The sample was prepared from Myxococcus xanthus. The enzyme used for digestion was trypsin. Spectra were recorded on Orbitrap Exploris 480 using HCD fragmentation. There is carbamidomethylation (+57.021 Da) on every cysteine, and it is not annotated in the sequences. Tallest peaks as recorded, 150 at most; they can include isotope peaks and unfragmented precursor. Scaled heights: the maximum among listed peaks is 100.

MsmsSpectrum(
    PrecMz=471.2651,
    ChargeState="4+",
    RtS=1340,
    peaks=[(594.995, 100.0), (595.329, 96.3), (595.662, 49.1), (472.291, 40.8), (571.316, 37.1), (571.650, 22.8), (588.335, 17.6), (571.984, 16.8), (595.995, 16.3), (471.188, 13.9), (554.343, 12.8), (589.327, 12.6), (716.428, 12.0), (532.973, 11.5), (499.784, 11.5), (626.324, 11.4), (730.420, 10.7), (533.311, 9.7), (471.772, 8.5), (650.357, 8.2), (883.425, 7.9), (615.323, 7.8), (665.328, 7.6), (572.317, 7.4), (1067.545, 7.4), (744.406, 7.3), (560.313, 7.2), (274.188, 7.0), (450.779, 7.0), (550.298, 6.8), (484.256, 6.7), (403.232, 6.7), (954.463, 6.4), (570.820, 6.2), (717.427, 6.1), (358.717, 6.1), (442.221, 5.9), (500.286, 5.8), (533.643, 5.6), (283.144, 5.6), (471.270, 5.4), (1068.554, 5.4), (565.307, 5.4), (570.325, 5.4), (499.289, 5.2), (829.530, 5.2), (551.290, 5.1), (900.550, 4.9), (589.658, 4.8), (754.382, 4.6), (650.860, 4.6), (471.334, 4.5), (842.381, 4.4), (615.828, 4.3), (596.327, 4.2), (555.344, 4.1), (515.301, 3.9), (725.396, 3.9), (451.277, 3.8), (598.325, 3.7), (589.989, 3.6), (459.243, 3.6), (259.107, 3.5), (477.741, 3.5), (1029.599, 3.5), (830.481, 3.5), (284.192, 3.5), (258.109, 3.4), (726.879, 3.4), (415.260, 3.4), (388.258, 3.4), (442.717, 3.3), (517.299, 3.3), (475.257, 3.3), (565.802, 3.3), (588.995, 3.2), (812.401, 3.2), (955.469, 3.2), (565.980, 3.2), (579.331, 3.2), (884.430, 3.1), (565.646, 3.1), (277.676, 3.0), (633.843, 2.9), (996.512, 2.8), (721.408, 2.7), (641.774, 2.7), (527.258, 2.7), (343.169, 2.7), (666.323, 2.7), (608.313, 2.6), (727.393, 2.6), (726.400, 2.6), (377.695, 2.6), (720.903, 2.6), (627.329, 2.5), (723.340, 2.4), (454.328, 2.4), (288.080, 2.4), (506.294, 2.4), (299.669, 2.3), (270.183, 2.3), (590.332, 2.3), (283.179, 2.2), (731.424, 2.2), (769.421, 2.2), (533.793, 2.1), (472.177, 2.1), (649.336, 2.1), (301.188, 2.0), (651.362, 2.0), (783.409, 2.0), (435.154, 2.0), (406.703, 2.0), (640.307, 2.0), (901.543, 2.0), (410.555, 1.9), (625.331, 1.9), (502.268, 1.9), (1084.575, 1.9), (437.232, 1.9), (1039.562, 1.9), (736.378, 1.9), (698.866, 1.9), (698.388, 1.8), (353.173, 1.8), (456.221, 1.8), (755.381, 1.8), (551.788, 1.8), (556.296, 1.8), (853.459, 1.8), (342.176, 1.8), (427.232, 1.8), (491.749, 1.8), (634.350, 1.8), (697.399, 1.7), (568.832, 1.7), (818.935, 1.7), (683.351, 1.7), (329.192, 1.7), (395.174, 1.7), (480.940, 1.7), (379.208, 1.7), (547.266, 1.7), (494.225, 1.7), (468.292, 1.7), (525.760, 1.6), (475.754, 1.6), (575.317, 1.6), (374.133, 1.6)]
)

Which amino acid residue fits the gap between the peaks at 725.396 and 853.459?
That is a gap of 128.063, so it matches glutamine (Q) (residue mass 128.059).

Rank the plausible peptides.
VADRPSVQEALKAEGLAK
Probability: 0.99
Alternative assignments: none found

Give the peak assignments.
258.109 (internal QE), 343.169 (internal ADR), 358.717 (y7 2+), 388.258 (y4), 415.260 (y8 2+), 427.232 (b8 2+), 450.779 (y9 2+), 451.277 (y9 2+ isotope), 456.221 (internal DRPS), 480.940 (y14 3+), 491.749 (b9 2+), 499.289 (y5-H2O), 506.294 (y10-H2O 2+), 515.301 (y10 2+), 517.299 (y5), 532.973 (y15 3+), 533.311 (y15 3+ isotope), 533.643 (y15 3+ 2nd isotope), 570.325 (y6-H2O), 570.820 (y11-NH3 2+), 571.316 (y16 3+), 571.650 (y16 3+ isotope), 571.984 (y16 3+ 2nd isotope), 572.317 (y16 3+ 3rd isotope), 579.331 (y11 2+), 588.335 (y6), 594.995 (y17 3+), 595.329 (y17 3+ isotope), 595.662 (y17 3+ 2nd isotope), 595.995 (y17 3+ 3rd isotope), 608.313 (b6-H2O), 626.324 (b6), 627.329 (b6 isotope), 697.399 (a7), 716.428 (y7), 717.427 (y7 isotope), 720.903 (y14 2+), 721.408 (y14 2+ isotope), 725.396 (b7), 726.400 (b7 isotope), 853.459 (b8), 900.550 (y9), 1029.599 (y10)

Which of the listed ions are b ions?
b6, b7, b8 and b9.

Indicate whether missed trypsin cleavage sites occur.
1 missed: after K12.

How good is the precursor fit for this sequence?
Taking 471.2653 as the calculated m/z, the error equals -0.4 ppm.